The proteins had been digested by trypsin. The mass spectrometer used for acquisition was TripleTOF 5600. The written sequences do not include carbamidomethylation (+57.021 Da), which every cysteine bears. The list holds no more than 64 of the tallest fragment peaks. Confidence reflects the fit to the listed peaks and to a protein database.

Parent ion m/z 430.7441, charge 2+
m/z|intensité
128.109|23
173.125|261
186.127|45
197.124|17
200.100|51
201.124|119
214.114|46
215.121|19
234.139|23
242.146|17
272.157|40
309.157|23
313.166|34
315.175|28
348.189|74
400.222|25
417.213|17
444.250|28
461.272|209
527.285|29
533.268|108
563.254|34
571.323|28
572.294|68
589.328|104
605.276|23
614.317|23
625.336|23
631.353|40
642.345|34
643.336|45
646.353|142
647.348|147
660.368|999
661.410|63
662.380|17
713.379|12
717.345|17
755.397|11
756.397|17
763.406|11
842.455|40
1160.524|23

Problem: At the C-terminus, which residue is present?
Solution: K, lysine.

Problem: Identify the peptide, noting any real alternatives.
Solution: SIAQLNSK (99%)

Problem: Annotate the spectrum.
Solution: {"a2": 173.125, "b2": 201.124, "b3": 272.157, "y3": 348.189, "b4": 400.222, "y4-NH3": 444.250, "y4": 461.272, "y5-H2O": 571.323, "y5": 589.328, "y6-NH3": 643.336, "y6": 660.368}

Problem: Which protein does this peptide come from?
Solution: Neprilysin (Mme, Q61391), residues 187 to 194.

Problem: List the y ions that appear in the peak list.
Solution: y3, y4, y5 and y6.

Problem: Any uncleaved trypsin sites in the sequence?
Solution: It has none.